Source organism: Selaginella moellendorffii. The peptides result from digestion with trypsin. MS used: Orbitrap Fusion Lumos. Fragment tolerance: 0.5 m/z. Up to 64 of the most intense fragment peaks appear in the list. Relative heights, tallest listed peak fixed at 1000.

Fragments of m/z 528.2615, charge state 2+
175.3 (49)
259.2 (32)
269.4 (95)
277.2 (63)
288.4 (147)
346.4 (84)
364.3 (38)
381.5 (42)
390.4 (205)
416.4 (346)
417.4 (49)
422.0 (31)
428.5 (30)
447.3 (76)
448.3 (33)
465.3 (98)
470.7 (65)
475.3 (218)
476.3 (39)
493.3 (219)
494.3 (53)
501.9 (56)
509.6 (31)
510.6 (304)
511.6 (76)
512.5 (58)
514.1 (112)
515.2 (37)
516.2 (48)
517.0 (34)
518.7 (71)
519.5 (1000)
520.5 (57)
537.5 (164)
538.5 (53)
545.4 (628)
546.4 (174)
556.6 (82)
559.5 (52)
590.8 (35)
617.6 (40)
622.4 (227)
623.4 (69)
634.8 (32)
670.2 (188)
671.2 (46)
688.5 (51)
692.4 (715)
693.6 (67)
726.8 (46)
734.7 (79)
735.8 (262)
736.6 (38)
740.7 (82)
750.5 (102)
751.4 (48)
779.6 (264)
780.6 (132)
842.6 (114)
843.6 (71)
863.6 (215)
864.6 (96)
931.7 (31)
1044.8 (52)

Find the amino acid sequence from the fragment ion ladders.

The precursor has m/z 528.2615 and charge 2+, which gives a neutral mass of 1054.508 Da.

Starting from water plus a proton (19.018), the y series reads from the C-terminus:
y1 175.3: +156.3 = R
y2 288.4: +113.1 = L/I
y3 416.4: +128.0 = K/Q
y4 545.4: +129.0 = E
y5 692.4: +147.0 = F
y6 779.6: +87.2 = S
How far from the last y ion to MH+? 275.9 = a gap that could be E + F, or E + M(+15.99), or L/I + Y

From a start of one proton (1.007), the b ions read from the N-terminal end:
b2 277.2: +276.2 = a gap that could be E + F, or E + M(+15.99), or L/I + Y
b3 364.3: +87.1 = S

Putting the steps together: <276.2>SFE(K/Q)LR. This is not a full sequence. Each L may be isoleucine.

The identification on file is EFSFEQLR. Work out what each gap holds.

- EF: calculated 276.111, observed 276.2
Calculated mass 1054.508 Da; observed 1054.508 Da.

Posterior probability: 0.99
Peaks accounted for:
  519.5 prec-H2O++
  692.4 y5
  545.4 y4
  416.4 y3
  779.6 y6
  622.4 b5-H2O
  493.3 b4-H2O
  863.6 b7-H2O
  390.4 y6++
  546.4 y4 isotope
  288.4 y2
  780.6 y6 isotope
  750.5 b6-H2O
  864.6 b7-H2O isotope
  346.4 b3-H2O
  623.4 b5-H2O isotope
  277.2 b2
  494.3 b4-H2O isotope
  417.4 y3 isotope
  175.3 y1
  364.3 b3
  259.2 b2-H2O